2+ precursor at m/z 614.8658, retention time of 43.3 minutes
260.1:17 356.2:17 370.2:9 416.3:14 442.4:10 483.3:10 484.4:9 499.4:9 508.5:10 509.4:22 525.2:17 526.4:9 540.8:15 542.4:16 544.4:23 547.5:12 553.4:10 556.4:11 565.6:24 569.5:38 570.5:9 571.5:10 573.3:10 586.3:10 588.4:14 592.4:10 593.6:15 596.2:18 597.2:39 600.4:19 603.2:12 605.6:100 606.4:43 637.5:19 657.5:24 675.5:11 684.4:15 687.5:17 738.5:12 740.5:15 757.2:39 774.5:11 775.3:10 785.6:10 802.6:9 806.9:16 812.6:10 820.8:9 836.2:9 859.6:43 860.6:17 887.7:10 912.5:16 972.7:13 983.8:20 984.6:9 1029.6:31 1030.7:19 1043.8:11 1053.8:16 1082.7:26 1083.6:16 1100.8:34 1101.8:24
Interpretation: KAGLGDVVTAAVK
Assignment confidence: 99%
Chemical formula: C54H97N15O17
Calculated mass: 1227.7187 Da
Matched intensity: 39%
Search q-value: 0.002
Neutral mass: 1227.717 Da
Order not fixed by the main ion series: T9-A10
Annotated peaks: 542.4 = b6; 571.5 = y6-NH3; 588.4 = y6; 605.6 = p-H2O++; 687.5 = y7; 740.5 = b8; 802.6 = y8; 859.6 = y9; 860.6 = y9 M+1; 912.5 = b10; 972.7 = y10; 983.8 = b11; 984.6 = b11 M+1; 1029.6 = y11; 1030.7 = y11 M+1; 1082.7 = b12; 1083.6 = b12 M+1; 1100.8 = y12; 1101.8 = y12 M+1

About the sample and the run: Biological source: Granulicella sp. Cells bead-beaten in TE buffer, cytosolic proteins separated by SDS-PAGE, lanes cut into 10 slices, in-gel trypsin digestion; EASY-nLC II 76 min gradient, LTQ Orbitrap Velos, data-dependent top-20 CID, positive mode. Experimental condition: strain: 5B5; genome: CP046444; material: cells (cytosolic protein extract); time: day 4 of growth; medium: PSYL5 medium. The peptides come from proteins digested with trypsin. Recorded with CID fragmentation (instrument: LTQ Orbitrap Velos). MS2 resolution: low (0.5 m/z tolerance).